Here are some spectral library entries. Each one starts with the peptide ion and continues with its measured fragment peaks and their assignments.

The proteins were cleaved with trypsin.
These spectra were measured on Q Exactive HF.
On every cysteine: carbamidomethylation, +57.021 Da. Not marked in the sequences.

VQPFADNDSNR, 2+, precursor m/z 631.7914
91.924; 6.8
101.071; 11.8 = imm Q
110.072; 16.1
117.102; 58.3
120.081; 14.6 = imm F
129.102; 73.7
147.113; 25.9
173.129; 10.6
175.119; 21.5 = y1
193.097; 14.1
200.139; 12.6 = a2
211.108; 38.8 = b2-NH3
217.133; 49.8 = internal PF-CO
228.134; 59.8 = b2
240.097; 2.7
245.128; 23.6 = internal PF
260.197; 3.2
289.162; 2.0 = y2
298.139; 2.5
301.157; 1.9
316.165; 7.8 = internal PFA
325.187; 2.2 = b3
329.192; 2.1
336.117; 2.4
376.193; 20.8 = y3
431.193; 2.8 = internal PFAD
491.222; 2.0 = y4
509.714; 2.0 = y9-NH3^2+
518.228; 54.3 = y9^2+
573.253; 8.6 = y10-H2O^2+
605.263; 26.3 = y5
635.360; 2.3
720.289; 13.7 = y6
774.302; 2.1 = y7-NH3
791.327; 42.8 = y7
839.379; 2.0
938.396; 22.9 = y8
1018.426; 2.2 = y9-NH3
1035.448; 100.0 = y9
1063.543; 2.2
Estimated confidence: 0.99

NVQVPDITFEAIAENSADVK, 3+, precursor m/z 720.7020
155.081; 8.9
157.133; 18.2 = internal AI-CO
185.128; 8.4 = internal AI
186.124; 86.8 = a2
199.180; 55.3
213.087; 30.9 = internal PD
214.118; 49.6 = b2
226.082; 8.7
227.175; 43.1
228.134; 50.0 = internal VQ
244.165; 28.6
246.181; 37.5 = y2
249.123; 20.4 = internal TF
277.118; 23.7 = internal FE
297.155; 7.9
326.171; 27.0 = internal PDI
341.218; 26.3
342.177; 89.6 = b3
348.155; 9.9 = internal FEA
361.206; 8.2 = y3
409.207; 8.6
427.219; 21.3 = internal PDIT
441.245; 61.4 = b4
550.303; 41.0
550.805; 41.1
575.340; 18.8
607.321; 7.9
633.319; 25.3 = y6
762.363; 44.6 = y7
774.367; 9.2
775.366; 11.5
833.397; 100.0 = y8
849.449; 8.8 = b8-H2O
945.523; 8.8
946.483; 29.9 = y9
1017.525; 28.4 = y10
1099.599; 62.8
1146.563; 20.0 = y11
1213.637; 20.6
1294.634; 8.8
Estimated confidence: 0.99

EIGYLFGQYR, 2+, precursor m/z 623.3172
86.097; 100.0 = imm L/I
102.055; 12.5 = a1
120.081; 46.4 = imm F
129.102; 28.7
136.076; 76.2 = imm Y
147.113; 15.0
159.091; 9.6
169.133; 21.3
175.119; 11.9 = y1
193.097; 14.2
197.128; 38.4
200.139; 9.0
201.123; 10.5
215.139; 48.4 = a2
225.123; 11.5 = b2-H2O
239.094; 7.4
243.133; 10.3 = b2
249.159; 4.5
262.118; 16.6
282.144; 4.7 = b3-H2O
295.103; 4.2
299.062; 2.3
300.154; 4.8 = b3
311.171; 2.1
321.155; 2.3 = y2-NH3
334.176; 4.2 = internal IGY
338.181; 3.9 = y2
359.170; 3.9
362.207; 19.2
417.213; 9.7
430.245; 3.1
435.223; 2.4
445.208; 4.9 = b4-H2O
523.262; 17.5 = y4
526.298; 2.8
585.335; 2.4
670.330; 32.2 = y5
783.414; 24.1 = y6
946.475; 4.1 = y7
1003.498; 26.4 = y8
Estimated confidence: 0.99

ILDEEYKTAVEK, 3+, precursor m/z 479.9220
101.071; 16.7
102.055; 36.1 = imm E
110.072; 17.8
120.081; 49.8
129.102; 100.0 = y1-H2O
136.076; 82.8 = imm Y
143.118; 47.4 = internal AV-CO
147.113; 62.0 = y1
157.134; 15.1
171.113; 29.8 = internal AV
175.119; 28.1
185.165; 19.0
193.097; 17.6
199.180; 68.7 = a2
215.139; 16.3
217.082; 24.1 = internal DE-CO
227.175; 14.7 = b2
229.118; 19.1 = internal LD
240.134; 11.3
245.077; 26.8 = internal DE
258.145; 26.9 = y2-H2O
272.160; 6.0 = internal TAV
276.155; 21.0 = y2
288.203; 10.3
292.166; 5.8 = internal YK
301.187; 11.0 = internal KTA
345.871; 6.9
374.119; 15.5 = internal DEE
475.254; 8.8 = y8-H2O^2+
508.287; 8.1
539.774; 12.4 = y9-H2O^2+
547.308; 19.6 = y5
606.293; 38.0 = y10^2+
662.834; 40.2 = y11^2+
675.403; 10.7 = y6
738.375; 11.2
789.434; 11.0
838.466; 16.7 = y7
860.472; 11.0
967.510; 9.2 = y8
Estimated confidence: 0.99